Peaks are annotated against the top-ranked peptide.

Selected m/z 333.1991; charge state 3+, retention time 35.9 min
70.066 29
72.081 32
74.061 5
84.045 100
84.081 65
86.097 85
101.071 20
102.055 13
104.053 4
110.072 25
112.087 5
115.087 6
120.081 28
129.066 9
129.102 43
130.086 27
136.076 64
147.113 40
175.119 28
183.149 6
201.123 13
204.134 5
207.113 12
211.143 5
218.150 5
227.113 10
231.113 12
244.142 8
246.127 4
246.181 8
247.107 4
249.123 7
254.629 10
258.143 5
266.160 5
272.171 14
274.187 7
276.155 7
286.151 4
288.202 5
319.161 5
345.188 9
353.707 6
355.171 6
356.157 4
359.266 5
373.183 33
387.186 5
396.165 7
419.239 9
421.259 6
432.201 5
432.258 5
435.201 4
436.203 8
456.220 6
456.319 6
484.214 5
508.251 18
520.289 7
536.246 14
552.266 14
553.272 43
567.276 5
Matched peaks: y1+ 147.113; y1++ 74.061; y2+ 246.181; y3+ 359.266; y4+ 456.319; y1-H2O+ 129.102; y1-NH3+ 130.086; b3-H2O+ 396.165; a1+ 102.055; a2+ 249.123; Imm-P 70.066; Imm-V 72.081; Imm-E-H2O 84.045; Imm-K-NH3 84.081; Imm-L/I 86.097; Imm-H 110.072; Imm-F 120.081
Proposed sequence: EFHKPLVK [firm]
PTMs: none
Precursor error: -0.2 ppm
Share of listed intensity explained: 52%
Cleavages seen: 4 of 7
Stretches of unproven order: E1-K4

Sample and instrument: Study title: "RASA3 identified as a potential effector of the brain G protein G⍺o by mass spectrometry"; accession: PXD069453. The sample originates from Mus musculus. Experimental condition: material: whole brain lysate immunoprecipitate; treatment: anti-Gαo IP, GTPγS; dose: 100 µM nucleotide; extract: gel plug in-gel tryptic digest. Enzyme used for proteolysis: trypsin. The spectra were recorded on Q Exactive Plus.